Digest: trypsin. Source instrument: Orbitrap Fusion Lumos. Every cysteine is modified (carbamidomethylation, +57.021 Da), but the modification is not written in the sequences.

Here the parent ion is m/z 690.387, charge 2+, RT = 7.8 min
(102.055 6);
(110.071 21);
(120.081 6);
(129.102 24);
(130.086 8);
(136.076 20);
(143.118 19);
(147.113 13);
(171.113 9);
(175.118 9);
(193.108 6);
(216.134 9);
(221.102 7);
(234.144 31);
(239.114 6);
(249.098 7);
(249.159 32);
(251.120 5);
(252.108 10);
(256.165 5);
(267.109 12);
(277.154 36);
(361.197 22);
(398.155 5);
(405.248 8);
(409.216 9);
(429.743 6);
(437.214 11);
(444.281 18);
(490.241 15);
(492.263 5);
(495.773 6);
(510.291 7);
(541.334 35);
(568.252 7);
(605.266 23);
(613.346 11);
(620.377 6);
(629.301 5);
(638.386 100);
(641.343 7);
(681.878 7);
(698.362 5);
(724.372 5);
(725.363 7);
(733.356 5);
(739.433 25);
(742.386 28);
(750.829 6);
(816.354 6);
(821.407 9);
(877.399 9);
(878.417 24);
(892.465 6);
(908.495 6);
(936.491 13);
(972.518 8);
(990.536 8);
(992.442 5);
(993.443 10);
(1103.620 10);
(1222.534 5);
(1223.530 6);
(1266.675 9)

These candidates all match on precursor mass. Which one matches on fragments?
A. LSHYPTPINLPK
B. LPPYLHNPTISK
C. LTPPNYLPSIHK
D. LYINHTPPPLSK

Answer: D
The number of matched b and y ions is 2 for A, 3 for B, 2 for C and 14 for D.

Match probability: 99%
Peak assignments: y1 at 147.113, y2 at 234.144, y4 at 444.281, y5 at 541.334, y6 at 638.386, y7 at 739.433, y9 at 990.536, y9++ at 495.773, y10 at 1103.620, y11 at 1266.675, b2 at 277.154, b5 at 641.343, b6 at 742.386, b8 at 936.491, y1-H2O at 129.102, y1-NH3 at 130.086, y2-H2O at 216.134, y6-H2O at 620.377, y8-H2O++ at 429.743, y9-H2O at 972.518, b6-H2O at 724.372, b6-NH3 at 725.363, a2 at 249.159, a5 at 613.346, a8 at 908.495, parent-NH3++ at 681.878, int HT-H2O at 221.102, int HT at 239.114, int NH at 252.108, int PPPL at 405.248, immonium H at 110.071, immonium Y at 136.076